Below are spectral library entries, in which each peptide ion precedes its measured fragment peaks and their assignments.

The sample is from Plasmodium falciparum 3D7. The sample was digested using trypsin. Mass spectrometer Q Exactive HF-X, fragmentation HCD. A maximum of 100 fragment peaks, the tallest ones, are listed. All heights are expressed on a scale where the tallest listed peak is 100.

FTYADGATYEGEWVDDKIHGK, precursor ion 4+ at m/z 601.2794
169.097=20
176.108=61
185.165=73
187.071=21
187.145=24
199.181=20
204.135=58 y2
221.129=50 a2
226.119=48
234.146=65
237.124=86
265.119=55
341.194=54 y3
350.134=23 YAD internal
353.183=20
371.193=18
373.151=23 GEW internal
397.207=24
424.218=24
445.229=14
452.220=26
454.278=20 y4
481.735=17
484.182=15
549.290=15 y9++
551.274=20
561.232=16
562.227=12
568.624=45
582.372=22 y5
642.326=51 y11++
702.859=37
707.346=39
788.378=40 y13++
794.421=74 y7-H2O
795.404=30 y7-NH3
803.892=25
812.430=79 y7
851.928=30
852.430=100
903.428=68
904.443=36
911.498=50 y8
962.457=30
986.955=16 y18-H2O++
1015.502=10
1076.521=10
1080.518=13
1097.580=34 y9
1283.622=18 y11
1306.624=15
1307.638=22
1412.673=10 y12
1470.672=10
Match confidence: 99%

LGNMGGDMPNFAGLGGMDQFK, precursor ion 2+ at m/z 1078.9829
159.077=11
159.092=32
169.098=42
173.129=16
187.072=15
199.108=16
217.083=22
221.129=65
227.103=24
249.124=26
268.165=22
285.156=53 b3
326.171=32
330.165=13
332.160=20
340.197=25
350.170=14
351.203=12
422.242=8 y3
431.221=19
434.235=8
439.255=9
447.229=8
452.253=10
512.277=8
537.269=12 y4
554.284=11
566.218=7
582.229=8
599.268=6
615.316=8
628.249=12 b7-NH3
645.264=8 b7
682.381=9
683.283=11
693.063=8
725.327=16 y6
759.283=18 b8-NH3
779.434=42
782.351=54 y7
813.365=7
818.454=7
844.378=7
874.506=7
880.463=15
895.434=14 y8
912.469=8
952.459=53 y9
960.418=11
962.452=11
973.571=11
1023.497=32 y10
1025.477=9
1082.554=8
1103.520=8
1132.575=10
1156.550=8
1170.573=22 y11
1171.561=14
1209.607=6
1284.589=14 y12
1338.590=9
1363.659=8 y13-H2O
1364.630=11 y13-NH3
1381.665=100 y13
1512.719=18 y14
1513.700=13
1514.678=6
1531.732=7
1684.746=9 y16
1741.761=18 y17
Match confidence: 99%

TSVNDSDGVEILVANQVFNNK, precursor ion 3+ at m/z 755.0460
159.093=17
169.099=49
185.166=27
189.088=21 b2
193.098=20
199.182=28
201.126=36
218.151=61
240.135=34
261.158=32 y2
262.121=60 FN internal
270.146=35 b3-H2O
314.148=17 ANQ internal
333.182=37
354.179=19
358.174=14 y3-NH3
361.188=36 VFN internal
375.202=67 y3
402.200=15 b4
413.215=19 VANQ internal
429.254=14
446.279=16
447.234=26
474.272=21
505.246=14 y4-NH3
517.229=17 b5
522.271=91 y4
559.256=13
562.261=19
621.338=43 y5
646.296=14
661.332=17
670.820=16
732.367=25 y6-NH3
746.350=18
809.400=30
863.441=66 y7
868.908=39
875.376=35 b9
917.455=27 y8-NH3
924.434=50
934.479=92 y8
986.423=33 b10-H2O
987.404=23 b10-NH3
1004.424=100 b10
1033.545=79 y9
1037.520=68
1117.500=40 b11
1146.637=33 y10
1150.611=52
1155.537=18
1212.582=9 b12-H2O
1231.554=13
1259.703=10 y11
1291.588=35
1292.557=13
1340.625=11
1403.835=11
1404.813=14
Match confidence: 99%

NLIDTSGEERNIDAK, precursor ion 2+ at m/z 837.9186
129.103=33 y1-H2O
130.087=11 y1-NH3
131.071=11
147.113=20 y1
149.082=11
183.113=9
200.140=100 a2
218.151=58 y2
228.135=79 b2
300.298=5
315.167=4 y3-H2O
323.209=3 b3-H2O
333.179=14 y3
341.220=27 b3
409.072=3
425.546=2
442.268=4
447.233=5
456.244=4 b4
560.297=2 y5
562.258=2
610.299=7 y11++
650.263=4
667.816=6 y12++
668.309=3
688.322=4
716.402=5 y6
717.380=3
724.352=9 y13++
724.852=9 y13++ isotope
770.408=4
829.900=8
845.439=7 y7
901.408=3
974.484=3 y8
976.436=2
1002.443=7
1022.139=3
1031.513=16 y9
1101.542=3
1115.507=4
1117.476=9
1118.542=19 y10
1189.538=3
1219.600=20 y11
1221.590=4
1230.568=8
1270.139=2
1316.607=7 y12-H2O
1318.583=5
1334.621=40 y12
1429.686=4 y13-H2O
1447.703=18 y13
1457.698=25 b13
1459.680=6
1528.709=3 b14
1529.709=3 b14 isotope
Match confidence: 99%